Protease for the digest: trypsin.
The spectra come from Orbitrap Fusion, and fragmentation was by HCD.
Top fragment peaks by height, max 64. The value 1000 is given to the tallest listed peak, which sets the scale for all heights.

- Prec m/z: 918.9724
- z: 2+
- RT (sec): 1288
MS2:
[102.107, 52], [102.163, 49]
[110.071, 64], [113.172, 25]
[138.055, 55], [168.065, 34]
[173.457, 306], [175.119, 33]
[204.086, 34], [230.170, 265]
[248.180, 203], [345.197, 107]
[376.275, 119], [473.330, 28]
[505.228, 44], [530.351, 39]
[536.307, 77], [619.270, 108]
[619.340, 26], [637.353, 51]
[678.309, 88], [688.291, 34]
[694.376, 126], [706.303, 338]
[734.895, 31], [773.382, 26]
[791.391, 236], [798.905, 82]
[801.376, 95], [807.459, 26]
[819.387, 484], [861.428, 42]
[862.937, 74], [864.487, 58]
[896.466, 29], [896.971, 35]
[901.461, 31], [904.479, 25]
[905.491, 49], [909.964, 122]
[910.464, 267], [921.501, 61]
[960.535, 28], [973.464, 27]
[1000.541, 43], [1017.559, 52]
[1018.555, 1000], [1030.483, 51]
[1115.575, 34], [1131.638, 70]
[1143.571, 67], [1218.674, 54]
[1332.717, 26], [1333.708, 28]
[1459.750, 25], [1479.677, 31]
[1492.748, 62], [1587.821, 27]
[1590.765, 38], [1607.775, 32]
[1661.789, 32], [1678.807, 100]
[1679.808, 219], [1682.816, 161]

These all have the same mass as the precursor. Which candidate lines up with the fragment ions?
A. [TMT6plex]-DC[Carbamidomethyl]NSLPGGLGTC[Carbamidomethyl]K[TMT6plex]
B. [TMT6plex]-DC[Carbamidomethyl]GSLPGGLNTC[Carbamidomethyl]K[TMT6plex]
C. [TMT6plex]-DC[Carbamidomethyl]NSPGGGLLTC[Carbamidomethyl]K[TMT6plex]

Final answer: A, [TMT6plex]-DC[Carbamidomethyl]NSLPGGLGTC[Carbamidomethyl]K[TMT6plex].

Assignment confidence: 0.99
Peak identities: 376.275 is y1 +K[TMT6plex], 536.307 is y2 +C[Carbamidomethyl], 637.353 is y3 +T, 694.376 is y4 +G, 807.459 is y5 +L, 864.487 is y6 +G, 921.501 is y7 +G, 1018.555 is y8 +P, 1131.638 is y9 +L, 1218.674 is y10 +S, 1332.717 is y11 +N, 1492.748 is y12 +C[Carbamidomethyl], 345.197 is b1 +[TMT6plex]-D, 505.228 is b2 +C[Carbamidomethyl], 619.270 is b3 +N, 706.303 is b4 +S, 819.387 is b5 +L, 973.464 is b7 +PG, 1030.483 is b8 +G, 1143.571 is b9 +L, 619.340 is y3-H2O, 904.479 is y7-NH3, 1000.541 is y8-H2O, 688.291 is b4-H2O, 801.376 is b5-H2O, 678.309 is a4, 791.391 is a5, 1115.575 is a9, 909.964 is prec-H2O++, 910.464 is prec-NH3++, 230.170 is cleaved tag